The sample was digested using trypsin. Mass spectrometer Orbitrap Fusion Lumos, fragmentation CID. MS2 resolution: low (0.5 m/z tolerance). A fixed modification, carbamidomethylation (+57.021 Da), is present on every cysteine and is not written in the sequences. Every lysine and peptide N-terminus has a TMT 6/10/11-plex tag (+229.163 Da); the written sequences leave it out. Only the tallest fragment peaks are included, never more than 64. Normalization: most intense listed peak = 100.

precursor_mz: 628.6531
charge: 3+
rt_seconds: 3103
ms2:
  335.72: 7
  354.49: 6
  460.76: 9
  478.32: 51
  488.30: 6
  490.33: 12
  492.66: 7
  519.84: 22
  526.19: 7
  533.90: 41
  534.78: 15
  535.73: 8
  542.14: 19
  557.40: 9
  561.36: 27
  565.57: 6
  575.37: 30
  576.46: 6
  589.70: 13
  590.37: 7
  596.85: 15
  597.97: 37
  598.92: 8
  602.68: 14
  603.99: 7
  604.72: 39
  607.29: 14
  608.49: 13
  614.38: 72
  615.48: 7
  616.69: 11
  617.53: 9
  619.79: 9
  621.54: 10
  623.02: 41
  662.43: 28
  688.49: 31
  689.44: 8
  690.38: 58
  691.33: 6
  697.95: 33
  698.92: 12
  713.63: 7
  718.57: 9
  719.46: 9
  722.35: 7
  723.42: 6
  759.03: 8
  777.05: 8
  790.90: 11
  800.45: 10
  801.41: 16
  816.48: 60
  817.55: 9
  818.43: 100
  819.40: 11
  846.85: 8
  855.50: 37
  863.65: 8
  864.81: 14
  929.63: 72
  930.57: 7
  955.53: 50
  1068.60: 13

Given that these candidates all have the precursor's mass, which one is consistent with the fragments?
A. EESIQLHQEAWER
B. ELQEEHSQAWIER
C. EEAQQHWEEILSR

A; EESIQLHQEAWER. Per candidate, the matched b and y ions number 21 for A, 3 for B and 6 for C.

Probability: 0.99
Fragment annotation: y7²⁺ (478.32), b2 (488.30), y3 (490.33), b7²⁺ (533.90), b3-H2O (557.40), y4 (561.36), b3 (575.37), b3 13C (576.46), b8²⁺ (597.97), p-H2O³⁺ (623.02), b9²⁺ (662.43), b4 (688.49), b4 13C (689.44), y5 (690.38), y5 13C (691.33), b10²⁺ (697.95), b11²⁺ (790.90), y6-H2O (800.45), y6-NH3 (801.41), b5 (816.48), b5 13C (817.55), y6 (818.43), y6 13C (819.40), b12²⁺ (855.50), b6 (929.63), b6 13C (930.57), y7 (955.53), y8 (1068.60)